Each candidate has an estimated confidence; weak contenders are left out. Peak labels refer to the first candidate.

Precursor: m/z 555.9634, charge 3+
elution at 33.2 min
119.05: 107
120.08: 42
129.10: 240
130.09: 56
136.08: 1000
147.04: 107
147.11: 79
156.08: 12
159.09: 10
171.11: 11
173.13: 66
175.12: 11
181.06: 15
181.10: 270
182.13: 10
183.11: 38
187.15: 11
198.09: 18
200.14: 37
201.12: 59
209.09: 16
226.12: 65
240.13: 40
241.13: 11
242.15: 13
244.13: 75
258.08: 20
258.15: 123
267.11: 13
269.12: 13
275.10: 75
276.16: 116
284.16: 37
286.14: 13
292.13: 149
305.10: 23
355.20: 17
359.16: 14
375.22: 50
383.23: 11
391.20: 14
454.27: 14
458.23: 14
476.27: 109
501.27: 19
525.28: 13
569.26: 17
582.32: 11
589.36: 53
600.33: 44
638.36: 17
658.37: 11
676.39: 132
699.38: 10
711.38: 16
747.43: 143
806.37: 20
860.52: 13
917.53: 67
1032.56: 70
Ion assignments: y(1) 147.11, y(2) 276.16, y(3) 375.22, y(4) 476.27, y(5) 589.36, y(6) 676.39, y(7) 747.43, y(8) 860.52, y(9) 917.53, y(10) 1032.56, b(2) 292.13, b(3) 391.20, b(7) 806.37, y(1)-H2O 129.10, y(1)-NH3 130.09, y(2)-H2O 258.15, y(6)-H2O 658.37, b(2)-NH3 275.10, int GL 171.11, int SL-CO 173.13, int SL-H2O 183.11, int SL 201.12, int GLA 242.15, int DK 244.13, int DGL 286.14, int DKD 359.16, int VDKD 458.23, immonium Y 136.08
Likeliest peptide: YQVDKDGLASLTVEK
Probability correct: 99%
Modifications: none
Calculated monoisotopic mass: 1664.8621 Da
Precursor mass error: +3.7 ppm
Matched intensity: 72%
Cleavages seen: 12 of 14
Protein: Uncharacterized protein (SMACR_03939, A0A8S9A350)
Protein's organism: Sordaria macrospora
Observed mass: 1664.868 Da
Order not fixed by the main ion series: Y1-Q2, D4-K5

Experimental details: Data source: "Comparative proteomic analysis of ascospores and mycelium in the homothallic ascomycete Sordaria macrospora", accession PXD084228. Sample: Sordaria macrospora. Sample details: genotype: wild type; medium: SWG medium. Proteolysis: trypsin. Spectra were acquired by HCD fragmentation; the instrument was Q Exactive HF.